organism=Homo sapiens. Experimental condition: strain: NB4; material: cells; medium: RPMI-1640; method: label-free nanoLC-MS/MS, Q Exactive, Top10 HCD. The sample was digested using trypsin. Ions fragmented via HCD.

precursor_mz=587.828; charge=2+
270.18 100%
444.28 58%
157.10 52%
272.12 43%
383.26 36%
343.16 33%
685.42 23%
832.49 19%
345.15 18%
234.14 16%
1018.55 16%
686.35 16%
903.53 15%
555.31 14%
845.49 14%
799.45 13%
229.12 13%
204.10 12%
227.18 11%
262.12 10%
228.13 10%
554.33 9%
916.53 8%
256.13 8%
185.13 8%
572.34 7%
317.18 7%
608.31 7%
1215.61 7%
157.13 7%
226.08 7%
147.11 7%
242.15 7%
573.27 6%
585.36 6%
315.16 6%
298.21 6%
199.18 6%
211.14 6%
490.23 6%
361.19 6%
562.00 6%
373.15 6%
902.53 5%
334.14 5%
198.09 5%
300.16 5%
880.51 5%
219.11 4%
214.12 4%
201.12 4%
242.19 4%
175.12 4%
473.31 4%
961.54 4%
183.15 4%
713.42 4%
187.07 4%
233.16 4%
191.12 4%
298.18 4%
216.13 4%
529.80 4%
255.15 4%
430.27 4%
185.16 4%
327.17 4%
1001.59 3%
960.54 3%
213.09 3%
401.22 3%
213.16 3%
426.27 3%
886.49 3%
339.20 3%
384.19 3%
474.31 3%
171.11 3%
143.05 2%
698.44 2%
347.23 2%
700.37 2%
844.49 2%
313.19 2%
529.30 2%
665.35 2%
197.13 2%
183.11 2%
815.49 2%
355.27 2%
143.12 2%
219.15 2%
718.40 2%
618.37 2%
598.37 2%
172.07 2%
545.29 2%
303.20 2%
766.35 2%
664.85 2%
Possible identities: {"[+43.0058]-LDAFLQPLSK": 0.99}
Modified residues: carbamylation on the N-terminus
Formula: C54H87N13O16
Monoisotopic mass: 1173.6394 Da
Explained intensity: 40%
Cleavages seen: 9 of 9
Protein's organism: Homo sapiens
Precursor neutral mass: 1173.641 Da
Marked peaks: 147.11: y1 | 157.10: b1 | 216.13: y2-H2O | 234.14: y2 | 272.12: b2 | 298.18: PLS internal | 315.16: a3 | 334.14: DAF internal | 339.20: LQP internal | 343.16: b3 | 347.23: y3 | 426.27: y4-H2O | 444.28: y4 | 490.23: b4 | 554.33: y5-H2O | 555.31: y5-NH3 | 572.34: y5 | 685.42: y6 | 832.49: y7 | 903.53: y8 | 1018.55: y9